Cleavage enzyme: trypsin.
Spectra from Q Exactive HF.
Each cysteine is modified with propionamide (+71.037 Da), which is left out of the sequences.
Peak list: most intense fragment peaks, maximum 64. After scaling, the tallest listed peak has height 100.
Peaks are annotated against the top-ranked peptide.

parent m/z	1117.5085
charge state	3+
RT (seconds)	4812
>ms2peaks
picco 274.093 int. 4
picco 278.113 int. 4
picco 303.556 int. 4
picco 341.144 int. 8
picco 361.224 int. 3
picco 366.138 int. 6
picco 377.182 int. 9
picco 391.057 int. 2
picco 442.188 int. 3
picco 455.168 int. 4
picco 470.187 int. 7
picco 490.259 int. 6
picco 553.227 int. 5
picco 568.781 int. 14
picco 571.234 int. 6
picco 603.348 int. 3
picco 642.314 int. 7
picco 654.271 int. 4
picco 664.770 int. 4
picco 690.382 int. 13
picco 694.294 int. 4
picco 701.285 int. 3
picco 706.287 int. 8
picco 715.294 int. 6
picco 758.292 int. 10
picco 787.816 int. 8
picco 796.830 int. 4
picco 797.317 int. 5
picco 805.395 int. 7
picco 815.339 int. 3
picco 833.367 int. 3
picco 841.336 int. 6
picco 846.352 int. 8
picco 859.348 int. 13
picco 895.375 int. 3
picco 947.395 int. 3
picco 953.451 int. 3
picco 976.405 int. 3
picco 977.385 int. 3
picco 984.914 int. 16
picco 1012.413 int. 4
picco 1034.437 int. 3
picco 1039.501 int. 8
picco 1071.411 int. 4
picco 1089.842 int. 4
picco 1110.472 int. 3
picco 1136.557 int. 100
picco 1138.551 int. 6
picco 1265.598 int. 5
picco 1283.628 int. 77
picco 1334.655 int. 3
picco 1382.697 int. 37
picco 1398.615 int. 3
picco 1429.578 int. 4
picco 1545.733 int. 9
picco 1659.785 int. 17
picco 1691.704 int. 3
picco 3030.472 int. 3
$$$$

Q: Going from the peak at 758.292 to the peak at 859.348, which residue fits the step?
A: Here the gap is 101.056, a match for threonine (T) with its residue mass of 101.048.

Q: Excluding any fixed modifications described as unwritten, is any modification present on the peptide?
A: Yes, report oxidation on M5.

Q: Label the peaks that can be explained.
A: 361.224 (y3 +SVR); 490.259 (y4 +E); 603.348 (y5 +I); 690.382 (y6 +S); 805.395 (y7 +D); 1039.501 (y9 +SF); 1136.557 (y10 +P); 568.781 (y10^2+); 1283.628 (y11 +F); 642.314 (y11^2+); 1382.697 (y12 +V); 1545.733 (y13 +Y); 1659.785 (y14 +N); 455.168 (b4); 758.292 (b7 +M(+15.99)GV); 859.348 (b8 +T); 1071.411 (b10 +PD); 664.770 (b12^2+ +QE); 1429.578 (b13 +T); 715.294 (b13^2+); 796.830 (b14^2+ +Y); 1691.704 (b15 +V); 846.352 (b15^2+); 984.914 (b17^2+ +NY); 1034.437 (b18^2+ +V); 1265.598 (y11-18); 694.294 (b7-64); 841.336 (b8-18); 706.287 (b13-18^2+); 787.816 (b14-18^2+); 976.405 (b17-17^2+); 278.113 (int NY); 341.144 (int PDQ); 377.182 (int YVN); 470.187 (int PDQE); 571.234 (int PDQET)

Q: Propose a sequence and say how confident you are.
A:
1. GMHEM(+15.99)GVTPDQETYVNYVFPSFDSIESVR: 0.95